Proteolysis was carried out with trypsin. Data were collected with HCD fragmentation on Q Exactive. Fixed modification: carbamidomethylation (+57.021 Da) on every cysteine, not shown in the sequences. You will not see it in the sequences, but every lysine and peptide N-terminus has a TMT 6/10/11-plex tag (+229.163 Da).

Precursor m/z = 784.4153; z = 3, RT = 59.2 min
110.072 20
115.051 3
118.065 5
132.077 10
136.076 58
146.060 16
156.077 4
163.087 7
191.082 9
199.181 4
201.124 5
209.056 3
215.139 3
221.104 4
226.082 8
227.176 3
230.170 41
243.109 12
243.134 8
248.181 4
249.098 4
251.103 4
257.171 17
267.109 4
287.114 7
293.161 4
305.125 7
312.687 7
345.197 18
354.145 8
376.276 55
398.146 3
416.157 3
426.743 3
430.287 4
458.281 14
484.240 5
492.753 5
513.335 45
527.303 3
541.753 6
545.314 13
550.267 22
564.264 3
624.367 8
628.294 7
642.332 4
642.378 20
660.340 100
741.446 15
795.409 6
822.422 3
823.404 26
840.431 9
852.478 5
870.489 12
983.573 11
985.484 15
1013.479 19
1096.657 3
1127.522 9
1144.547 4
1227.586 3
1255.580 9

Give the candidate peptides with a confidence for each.
DLSDYW[Trp->Kynurenin]NQLLEVEHK
Est. probability: 0.90
Also possible: none close

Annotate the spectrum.
mz,ion
376.276,y1 +K
513.335,y2 +H
257.171,y2^2+
642.378,y3 +E
741.446,y4 +V
870.489,y5 +E
983.573,y6 +L
1096.657,y7 +L
345.197,b1 +D
458.281,b2 +L
545.314,b3 +S
660.340,b4 +D
823.404,b5 +Y
1013.479,b6 +W[Trp->Kynurenin]
1127.522,b7 +N
1255.580,b8 +Q
624.367,y3-18
312.687,y3-18^2+
852.478,y5-18
426.743,y5-18^2+
527.303,b3-18
642.332,b4-18
430.287,a2
795.409,a5
985.484,a6
1227.586,a8
199.181,int LL-28
201.124,int LS
215.139,int LE-28
227.176,int LL
243.109,int NQ
243.134,int LE
249.098,int EH-18
267.109,int EH
305.125,int W[Trp->Kynurenin]N
354.145,int YW[Trp->Kynurenin]
110.072,Imm-H
136.076,Imm-Y
230.170,cleaved tag

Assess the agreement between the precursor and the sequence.
The m/z should be 784.4143 in theory, so the error is +1.3 ppm.